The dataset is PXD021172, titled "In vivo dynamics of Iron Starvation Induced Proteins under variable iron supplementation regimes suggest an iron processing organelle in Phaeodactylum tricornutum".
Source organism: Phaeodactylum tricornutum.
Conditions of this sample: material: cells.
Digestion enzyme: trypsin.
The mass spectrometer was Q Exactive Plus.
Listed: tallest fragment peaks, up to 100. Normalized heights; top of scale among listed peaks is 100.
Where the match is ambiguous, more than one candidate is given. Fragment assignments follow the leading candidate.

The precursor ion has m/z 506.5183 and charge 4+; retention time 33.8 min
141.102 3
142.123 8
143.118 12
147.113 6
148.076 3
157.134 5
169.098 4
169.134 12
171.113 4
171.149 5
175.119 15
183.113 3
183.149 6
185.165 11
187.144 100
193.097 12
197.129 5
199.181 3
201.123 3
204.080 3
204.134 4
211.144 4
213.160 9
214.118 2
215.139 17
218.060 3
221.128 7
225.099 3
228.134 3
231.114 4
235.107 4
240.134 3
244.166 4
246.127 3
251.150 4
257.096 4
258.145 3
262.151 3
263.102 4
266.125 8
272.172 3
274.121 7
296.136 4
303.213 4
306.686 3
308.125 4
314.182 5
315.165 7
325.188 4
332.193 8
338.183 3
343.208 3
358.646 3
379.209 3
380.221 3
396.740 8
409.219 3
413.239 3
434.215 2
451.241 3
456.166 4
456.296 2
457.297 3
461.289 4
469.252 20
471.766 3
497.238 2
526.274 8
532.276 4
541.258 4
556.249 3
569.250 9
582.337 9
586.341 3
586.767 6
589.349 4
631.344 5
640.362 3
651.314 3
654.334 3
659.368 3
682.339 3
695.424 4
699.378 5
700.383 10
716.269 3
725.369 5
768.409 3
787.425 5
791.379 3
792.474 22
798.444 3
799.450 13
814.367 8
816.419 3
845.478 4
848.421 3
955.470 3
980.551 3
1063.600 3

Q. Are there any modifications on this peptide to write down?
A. Yes (carbamidomethylation on C4 and oxidation on M9).

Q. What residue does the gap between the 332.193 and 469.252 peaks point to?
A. Peak-to-peak difference 137.059; matches histidine (H), residue mass 137.059.

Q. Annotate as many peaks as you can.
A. 147.113 (y(1)) | 204.134 (y(2)) | 332.193 (y(3)) | 469.252 (y(4)) | 582.337 (y(5)) | 695.424 (y(6)) | 792.474 (y(7)) | 396.740 (y(7)++) | 980.551 (y(9)) | 768.409 (y(14)++) | 848.421 (y(15)++) | 215.139 (b(2)) | 314.182 (y(3)-H2O) | 315.165 (y(3)-NH3) | 451.241 (y(4)-H2O) | 816.419 (y(15)-CH4SO++) | 197.129 (b(2)-H2O) | 187.144 (a(2)) | 296.136 (internal-ASH) | 338.183 (internal-SHL) | 379.209 (internal-IHQ) | 409.219 (internal-ASHL) | 456.166 (internal-C[+57.0215]ASH) | 461.289 (internal-PLIH) | 589.349 (internal-PLIHQ)

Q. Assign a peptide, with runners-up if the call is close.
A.
* TILC[+57.0215]ASHLM[+15.9949]STPLIHQGK (prob. 0.90)
* TILC[+57.0215]ASH[+15.9949]LMSTPLIHQGK (prob. 0.10)
The peaks do not settle the modification site.

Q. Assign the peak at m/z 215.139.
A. What appears at m/z 215.139 is b(2), namely the first 2 residues (TI), charge 1+.

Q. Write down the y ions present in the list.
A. y1, y2, y3, y4, y5, y6, y7, y9, y14 and y15.